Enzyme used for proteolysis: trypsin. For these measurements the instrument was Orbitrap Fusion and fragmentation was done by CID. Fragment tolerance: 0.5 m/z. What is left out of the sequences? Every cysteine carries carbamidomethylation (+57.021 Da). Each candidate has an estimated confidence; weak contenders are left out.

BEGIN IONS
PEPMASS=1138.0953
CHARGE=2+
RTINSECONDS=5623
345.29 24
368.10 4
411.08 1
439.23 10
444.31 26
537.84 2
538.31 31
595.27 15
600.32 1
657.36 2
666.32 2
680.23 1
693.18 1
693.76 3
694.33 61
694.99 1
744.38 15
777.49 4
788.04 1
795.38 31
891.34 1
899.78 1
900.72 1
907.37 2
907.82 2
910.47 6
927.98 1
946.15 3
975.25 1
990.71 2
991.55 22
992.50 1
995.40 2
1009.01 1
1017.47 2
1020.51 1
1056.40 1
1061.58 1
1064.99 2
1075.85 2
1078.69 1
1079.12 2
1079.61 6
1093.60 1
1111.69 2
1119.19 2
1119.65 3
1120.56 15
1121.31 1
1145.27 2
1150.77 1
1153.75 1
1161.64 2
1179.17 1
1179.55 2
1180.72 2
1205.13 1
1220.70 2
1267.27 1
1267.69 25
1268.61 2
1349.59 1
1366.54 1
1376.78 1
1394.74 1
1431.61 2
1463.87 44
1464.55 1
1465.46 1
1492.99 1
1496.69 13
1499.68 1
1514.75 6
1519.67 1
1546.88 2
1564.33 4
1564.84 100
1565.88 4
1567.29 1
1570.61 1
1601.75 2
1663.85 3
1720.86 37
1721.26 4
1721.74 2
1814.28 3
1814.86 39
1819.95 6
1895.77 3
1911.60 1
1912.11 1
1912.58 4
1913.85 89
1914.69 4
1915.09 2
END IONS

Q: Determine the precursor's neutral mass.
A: Computed: 2274.176 Da. Method: (m/z − 1.00728) × 2.

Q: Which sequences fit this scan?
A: QQGAAVGVTPVSTSTFSGGVVPTK
Confidence in the match: secure

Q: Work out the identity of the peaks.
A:
y3 345.29
b4-NH3 368.10
b5-NH3 439.23
y4 444.31
b6-NH3 538.31
b7-NH3 595.27
y7 657.36
b8-NH3 694.33
y8 744.38
b9-NH3 795.38
y19^2+ 910.47
y20^2+ 946.15
b11-NH3 991.55
y11 1079.61
y12 1180.72
y13 1267.69
y13 iso1 1268.61
y15 1463.87
b16-NH3 1514.75
y16-H2O 1546.88
y16 1564.84
y16 iso1 1565.88
b17-NH3 1601.75
y17 1663.85
y18 1720.86
b20-NH3 1814.86
y19 1819.95
b21-NH3 1913.85
b21-NH3 iso1 1914.69

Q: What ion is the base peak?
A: At m/z 1564.84: y16, corresponding to the last 16 residues (TPVSTSTFSGGVVPTK), charge 1+.

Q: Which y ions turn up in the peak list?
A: y3, y4, y7, y8, y11, y12, y13, y15, y16, y17, y18, y19 and y20.

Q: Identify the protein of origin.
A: Uncharacterized protein (AB1Y20_003825, A0AB34J5T4), residues 20 to 43 (not unique: other genes encoding it, 1).